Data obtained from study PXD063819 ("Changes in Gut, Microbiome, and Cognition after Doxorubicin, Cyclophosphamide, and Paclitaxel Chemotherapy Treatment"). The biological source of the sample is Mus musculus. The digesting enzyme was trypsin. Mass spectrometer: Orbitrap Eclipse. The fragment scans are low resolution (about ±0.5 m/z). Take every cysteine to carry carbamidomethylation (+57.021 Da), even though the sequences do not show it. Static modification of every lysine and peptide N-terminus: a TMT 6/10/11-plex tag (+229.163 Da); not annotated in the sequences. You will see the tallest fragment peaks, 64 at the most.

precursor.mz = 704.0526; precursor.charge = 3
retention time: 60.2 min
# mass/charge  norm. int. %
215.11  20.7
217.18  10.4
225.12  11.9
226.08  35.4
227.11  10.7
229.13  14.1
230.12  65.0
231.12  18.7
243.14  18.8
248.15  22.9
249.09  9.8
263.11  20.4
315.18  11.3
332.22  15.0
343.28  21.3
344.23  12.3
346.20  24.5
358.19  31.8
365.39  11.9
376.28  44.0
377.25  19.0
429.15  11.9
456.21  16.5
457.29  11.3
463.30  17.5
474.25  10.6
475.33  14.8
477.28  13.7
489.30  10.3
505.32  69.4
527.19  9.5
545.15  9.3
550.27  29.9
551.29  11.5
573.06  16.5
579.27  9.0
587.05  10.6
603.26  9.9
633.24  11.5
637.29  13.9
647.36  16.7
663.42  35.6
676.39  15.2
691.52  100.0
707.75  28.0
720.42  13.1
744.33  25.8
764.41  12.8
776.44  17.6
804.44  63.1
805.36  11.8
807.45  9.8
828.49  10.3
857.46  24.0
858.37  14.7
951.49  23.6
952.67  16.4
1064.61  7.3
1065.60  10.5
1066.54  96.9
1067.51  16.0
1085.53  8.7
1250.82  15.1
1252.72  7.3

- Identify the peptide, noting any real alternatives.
    EDVNGLIDAFSGISSK - confident, 99%

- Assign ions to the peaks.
  - y4++, 332.22
- y1-H2O, 358.19
- y1, 376.28
- b2-H2O, 456.21
- y2, 463.30
- b2, 474.25
- y3, 550.27
- y3 M+1, 551.29
- b9++, 579.27
- y4, 663.42
- y5, 720.42
- b5, 744.33
- y6, 807.45
- b6, 857.46
- b6 M+1, 858.37
- b8, 1085.53

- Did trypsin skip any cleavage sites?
  Missed sites: 0.